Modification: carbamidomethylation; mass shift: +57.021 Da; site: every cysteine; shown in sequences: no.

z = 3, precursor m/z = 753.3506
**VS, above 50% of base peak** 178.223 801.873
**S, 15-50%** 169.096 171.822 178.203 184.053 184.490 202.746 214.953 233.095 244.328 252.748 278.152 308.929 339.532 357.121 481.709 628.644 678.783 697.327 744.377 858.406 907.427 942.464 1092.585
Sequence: EMNPALGIDCLHK[GG]GTNDMK [90%]
Modified residues: a diglycine remnant of ubiquitin on K13
Elemental formula: C92H152N28O32S3
Theoretical neutral mass: 2257.0290 Da
Intensity explained: 34%
Bonds covered: 5 of 18
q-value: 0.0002
Source protein: T-complex protein 1 subunit epsilon (CCT5, P48643)
Protein positions: 484-502
Species: Homo sapiens
Assigned peaks:
y13^2	801.873
y16^2	942.464
y14^2	858.406
y2	278.152
y7	907.427
b3-H2O	357.121
a2	233.095

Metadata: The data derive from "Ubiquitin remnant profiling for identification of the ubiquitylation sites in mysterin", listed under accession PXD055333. Species of origin: Homo sapiens. Digestion was done with trypsin. Recorded with HCD fragmentation (instrument: Orbitrap Fusion Lumos).